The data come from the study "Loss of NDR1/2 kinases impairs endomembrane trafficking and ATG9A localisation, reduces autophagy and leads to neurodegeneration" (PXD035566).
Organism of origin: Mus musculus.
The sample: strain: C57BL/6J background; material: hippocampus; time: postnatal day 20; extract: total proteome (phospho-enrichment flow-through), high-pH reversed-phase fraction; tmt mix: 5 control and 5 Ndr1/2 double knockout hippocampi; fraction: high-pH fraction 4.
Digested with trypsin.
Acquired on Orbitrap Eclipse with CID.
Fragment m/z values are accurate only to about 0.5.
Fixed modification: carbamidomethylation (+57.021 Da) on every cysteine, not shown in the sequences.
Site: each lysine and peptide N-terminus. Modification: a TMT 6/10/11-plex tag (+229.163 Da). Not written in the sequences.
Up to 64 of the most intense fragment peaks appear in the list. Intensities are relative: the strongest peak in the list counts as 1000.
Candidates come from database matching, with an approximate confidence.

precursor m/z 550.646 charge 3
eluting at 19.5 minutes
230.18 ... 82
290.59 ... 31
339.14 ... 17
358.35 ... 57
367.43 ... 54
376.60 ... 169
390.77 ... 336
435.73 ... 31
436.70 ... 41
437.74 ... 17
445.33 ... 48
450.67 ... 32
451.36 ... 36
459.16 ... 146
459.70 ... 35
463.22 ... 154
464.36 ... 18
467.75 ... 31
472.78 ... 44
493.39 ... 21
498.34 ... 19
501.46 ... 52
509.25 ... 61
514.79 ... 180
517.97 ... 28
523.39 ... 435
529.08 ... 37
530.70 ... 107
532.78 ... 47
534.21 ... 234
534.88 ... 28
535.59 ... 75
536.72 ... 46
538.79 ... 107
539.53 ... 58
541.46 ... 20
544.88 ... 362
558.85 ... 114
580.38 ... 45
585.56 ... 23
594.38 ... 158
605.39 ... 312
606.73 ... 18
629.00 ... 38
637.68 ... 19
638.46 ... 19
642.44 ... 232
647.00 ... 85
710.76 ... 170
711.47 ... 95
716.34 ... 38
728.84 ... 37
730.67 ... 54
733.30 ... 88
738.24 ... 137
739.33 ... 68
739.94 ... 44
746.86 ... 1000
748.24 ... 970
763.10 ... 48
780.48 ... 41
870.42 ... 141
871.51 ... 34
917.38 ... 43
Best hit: HGRAEHQAASK [0.99]
Mods: only the fixed ones | Formula: C64[13C]8H118N22[15N]2O20 | Theoretical neutral mass: 1648.9163 Da | Matched intensity: 40% | Cleavages seen: 7 of 10 | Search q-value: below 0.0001 | Protein match: Protein bassoon (Bsn, O88737) | Protein positions: 438-448
Fragment ions:
230.18 ... 82 (n/a)
290.59 ... 31 (n/a)
339.14 ... 17 (n/a)
358.35 ... 57 (n/a)
367.43 ... 54 (n/a)
376.60 ... 169 (n/a)
390.77 ... 336 (b5^2)
435.73 ... 31 (y6^2)
436.70 ... 41 (n/a)
437.74 ... 17 (n/a)
445.33 ... 48 (n/a)
450.67 ... 32 (n/a)
451.36 ... 36 (n/a)
459.16 ... 146 (b6^2)
459.70 ... 35 (n/a)
463.22 ... 154 (y2)
464.36 ... 18 (y2 13C)
467.75 ... 31 (n/a)
472.78 ... 44 (n/a)
493.39 ... 21 (n/a)
498.34 ... 19 (n/a)
501.46 ... 52 (n/a)
509.25 ... 61 (n/a)
514.79 ... 180 (n/a)
517.97 ... 28 (n/a)
523.39 ... 435 (b7^2)
529.08 ... 37 (n/a)
530.70 ... 107 (n/a)
532.78 ... 47 (n/a)
534.21 ... 234 (y3)
534.88 ... 28 (n/a)
535.59 ... 75 (n/a)
536.72 ... 46 (n/a)
538.79 ... 107 (n/a)
539.53 ... 58 (n/a)
541.46 ... 20 (n/a)
544.88 ... 362 (parent-H2O^3)
558.85 ... 114 (b8^2)
580.38 ... 45 (b3)
585.56 ... 23 (n/a)
594.38 ... 158 (b9^2)
605.39 ... 312 (y4)
606.73 ... 18 (n/a)
629.00 ... 38 (n/a)
637.68 ... 19 (n/a)
638.46 ... 19 (n/a)
642.44 ... 232 (y10^2)
647.00 ... 85 (n/a)
710.76 ... 170 (n/a)
711.47 ... 95 (n/a)
716.34 ... 38 (n/a)
728.84 ... 37 (n/a)
730.67 ... 54 (n/a)
733.30 ... 88 (y5)
738.24 ... 137 (n/a)
739.33 ... 68 (n/a)
739.94 ... 44 (n/a)
746.86 ... 1000 (n/a)
748.24 ... 970 (n/a)
763.10 ... 48 (n/a)
780.48 ... 41 (b5)
870.42 ... 141 (y6)
871.51 ... 34 (y6 13C)
917.38 ... 43 (b6)